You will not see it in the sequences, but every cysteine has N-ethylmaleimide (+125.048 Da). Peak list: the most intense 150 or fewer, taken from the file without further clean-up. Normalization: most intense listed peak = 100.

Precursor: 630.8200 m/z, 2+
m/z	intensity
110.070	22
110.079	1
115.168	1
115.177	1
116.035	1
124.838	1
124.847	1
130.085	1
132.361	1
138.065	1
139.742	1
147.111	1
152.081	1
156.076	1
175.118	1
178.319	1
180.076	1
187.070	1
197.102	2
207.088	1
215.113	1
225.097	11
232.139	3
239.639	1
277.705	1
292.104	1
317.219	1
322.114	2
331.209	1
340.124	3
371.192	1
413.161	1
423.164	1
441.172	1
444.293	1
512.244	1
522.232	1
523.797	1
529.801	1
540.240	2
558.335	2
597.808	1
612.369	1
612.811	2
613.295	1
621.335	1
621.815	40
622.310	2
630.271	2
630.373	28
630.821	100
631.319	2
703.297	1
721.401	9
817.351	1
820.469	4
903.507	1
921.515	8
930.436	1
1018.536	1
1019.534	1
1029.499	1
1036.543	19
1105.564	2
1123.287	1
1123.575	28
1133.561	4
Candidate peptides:
1) HSDTVYNLVGR: 0.99
Modified residues: none; Molecular formula: C54H85N17O18; Theoretical neutral mass: 1259.6258 Da; Error: -0.3 ppm; Bond coverage: 10 of 10; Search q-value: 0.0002; Residues the ladder does not order: none
Annotation: H immonium at 110.070, y(1) at 175.118, a(2) at 197.102, b(2)-H2O at 207.088, y(2)-NH3 at 215.113, b(2) at 225.097, y(2) at 232.139, b(3)-H2O at 322.114, y(3) at 331.209, b(3) at 340.124, b(4)-H2O at 423.164, b(4) at 441.172, y(4) at 444.293, a(5) at 512.244, b(5)-H2O at 522.232, b(5) at 540.240, y(5) at 558.335, p-H2O(2+) at 621.815, p(2+) at 630.821, p(2+) isotope at 631.319, b(6) at 703.297, y(6) at 721.401, b(7) at 817.351, y(7) at 820.469, y(8)-H2O at 903.507, y(8) at 921.515, b(8) at 930.436, y(9)-H2O at 1018.536, y(9)-H2O isotope at 1019.534, b(9) at 1029.499, y(9) at 1036.543, y(10)-H2O at 1105.564, y(10) at 1123.575

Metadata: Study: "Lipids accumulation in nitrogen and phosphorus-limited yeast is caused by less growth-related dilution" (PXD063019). The study's record names Yarrowia lipolytica and Rhodotorula toruloides. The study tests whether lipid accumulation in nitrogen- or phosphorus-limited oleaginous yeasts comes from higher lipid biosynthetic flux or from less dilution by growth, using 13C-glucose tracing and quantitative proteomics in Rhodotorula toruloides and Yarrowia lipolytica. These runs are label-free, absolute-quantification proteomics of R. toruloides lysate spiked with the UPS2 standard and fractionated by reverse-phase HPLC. The sample: strain: IFO0880; material: cells; method: label-free data-dependent acquisition, Orbitrap Fusion Lumos. Enzymatic digestion was performed using trypsin. Tandem mass spectra were obtained by HCD.